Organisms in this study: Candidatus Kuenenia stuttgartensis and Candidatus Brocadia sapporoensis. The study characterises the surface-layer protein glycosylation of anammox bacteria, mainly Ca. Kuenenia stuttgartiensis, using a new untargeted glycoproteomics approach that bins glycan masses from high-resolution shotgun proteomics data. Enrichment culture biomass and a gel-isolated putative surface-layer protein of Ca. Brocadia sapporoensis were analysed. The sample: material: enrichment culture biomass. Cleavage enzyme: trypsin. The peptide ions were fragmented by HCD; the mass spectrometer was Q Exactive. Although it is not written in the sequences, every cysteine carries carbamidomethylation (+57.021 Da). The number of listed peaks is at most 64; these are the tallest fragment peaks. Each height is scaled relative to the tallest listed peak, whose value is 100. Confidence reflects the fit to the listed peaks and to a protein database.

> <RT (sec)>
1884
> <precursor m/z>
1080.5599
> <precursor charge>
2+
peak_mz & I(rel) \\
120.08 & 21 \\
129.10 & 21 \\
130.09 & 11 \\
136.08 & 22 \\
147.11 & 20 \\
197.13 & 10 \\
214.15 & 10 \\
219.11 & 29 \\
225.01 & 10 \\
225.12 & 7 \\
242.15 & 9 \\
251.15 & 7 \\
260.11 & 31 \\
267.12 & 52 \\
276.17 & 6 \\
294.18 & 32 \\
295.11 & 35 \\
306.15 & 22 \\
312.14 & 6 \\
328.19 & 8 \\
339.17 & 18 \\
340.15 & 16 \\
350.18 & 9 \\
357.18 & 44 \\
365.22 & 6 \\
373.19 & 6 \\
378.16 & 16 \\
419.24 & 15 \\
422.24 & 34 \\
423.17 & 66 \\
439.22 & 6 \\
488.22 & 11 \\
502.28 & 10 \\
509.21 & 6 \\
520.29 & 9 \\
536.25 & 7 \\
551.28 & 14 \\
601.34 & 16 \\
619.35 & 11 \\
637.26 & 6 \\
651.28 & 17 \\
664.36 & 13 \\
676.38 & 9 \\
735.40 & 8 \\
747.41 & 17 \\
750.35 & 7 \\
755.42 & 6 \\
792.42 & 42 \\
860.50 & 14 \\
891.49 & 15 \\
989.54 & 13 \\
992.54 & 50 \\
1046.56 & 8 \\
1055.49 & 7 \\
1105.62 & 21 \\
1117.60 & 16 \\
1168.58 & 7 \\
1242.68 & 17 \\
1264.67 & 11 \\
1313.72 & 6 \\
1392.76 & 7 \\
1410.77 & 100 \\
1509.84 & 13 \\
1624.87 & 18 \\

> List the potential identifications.
YMQIDVPAHITVGALEGAFK, probability 0.99

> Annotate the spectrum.
147.11 -> y1 +K | 294.18 -> y2 +F | 365.22 -> y3 +A | 422.24 -> y4 +G | 551.28 -> y5 +E | 664.36 -> y6 +L | 735.40 -> y7 +A | 792.42 -> y8 +G | 891.49 -> y9 +V | 992.54 -> y10 +T | 1105.62 -> y11 +I | 1242.68 -> y12 +H | 1313.72 -> y13 +A | 1410.77 -> y14 +P | 1509.84 -> y15 +V | 755.42 -> y15^2 | 1624.87 -> y16 +D | 295.11 -> b2 +YM | 423.17 -> b3 +Q | 536.25 -> b4 +I | 651.28 -> b5 +D | 750.35 -> b6 +V | 1055.49 -> b9 +PAH | 1168.58 -> b10 +I | 129.10 -> y1-18 | 130.09 -> y1-17 | 276.17 -> y2-18 | 1392.76 -> y14-18 | 267.12 -> a2 | 197.13 -> int(VP) | 214.15 -> int(QI-28) | 219.11 -> int(AF) | 242.15 -> int(QI) | 251.15 -> int(HI) | 260.11 -> int(MQ) | 306.15 -> int(PAH) | 328.19 -> int(IDV) | 357.18 -> int(QID) | 373.19 -> int(MQI) | 419.24 -> int(PAHI) | 488.22 -> int(MQID) | 520.29 -> int(PAHIT) | 619.35 -> int(PAHITV) | 120.08 -> immonium F | 136.08 -> immonium Y

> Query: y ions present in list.
y1, y2, y3, y4, y5, y6, y7, y8, y9, y10, y11, y12, y13, y14, y15 and y16.

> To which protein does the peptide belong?
Nitrite oxidoreductase subunit C (nrxC, Q1PZD4, Kuenenia stuttgartiensis), residues 53 to 72 (other genes whose proteins hold it: 1).